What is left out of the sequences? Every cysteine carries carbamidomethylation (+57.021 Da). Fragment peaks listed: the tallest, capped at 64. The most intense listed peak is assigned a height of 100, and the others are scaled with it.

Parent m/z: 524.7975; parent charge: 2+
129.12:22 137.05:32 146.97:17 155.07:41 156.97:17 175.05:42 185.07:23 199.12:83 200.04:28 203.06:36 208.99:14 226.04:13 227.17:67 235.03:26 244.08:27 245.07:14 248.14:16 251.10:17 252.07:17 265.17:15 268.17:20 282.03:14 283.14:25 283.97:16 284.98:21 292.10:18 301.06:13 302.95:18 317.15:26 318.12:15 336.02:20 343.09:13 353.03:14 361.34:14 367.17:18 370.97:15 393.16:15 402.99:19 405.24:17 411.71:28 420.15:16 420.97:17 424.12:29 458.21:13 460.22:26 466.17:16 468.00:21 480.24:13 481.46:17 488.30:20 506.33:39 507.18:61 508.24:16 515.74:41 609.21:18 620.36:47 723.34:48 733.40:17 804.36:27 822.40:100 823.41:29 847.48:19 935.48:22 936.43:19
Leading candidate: ILVNESTHK(+8)
Reliability: 99%
Modified residues: a heavy SILAC label on K9; Protein: Nuclear migration protein NUM1 (NUM1, Q00402); Protein positions: 1999-2007; Taxon: Saccharomyces cerevisiae; Precursor neutral mass: 1047.580 Da; Residues whose order the peaks leave open: none
Assigned peaks:
137.05 → y1-H2O
155.07 → y1
199.12 → a2
227.17 → b2
292.10 → y2
393.16 → y3
411.71 → y7++
480.24 → y4
515.74 → precursor-H2O++
609.21 → y5
723.34 → y6
804.36 → y7-H2O
822.40 → y7
823.41 → y7 13C
935.48 → y8

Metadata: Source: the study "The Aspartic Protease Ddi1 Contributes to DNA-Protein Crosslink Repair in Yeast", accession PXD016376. Origin (species): Saccharomyces cerevisiae. Experimental condition: material: chromatin fraction. Enzyme: trypsin. Instrument and fragmentation method: Orbitrap Fusion, HCD. Expect fragment mass errors of up to 0.5 m/z.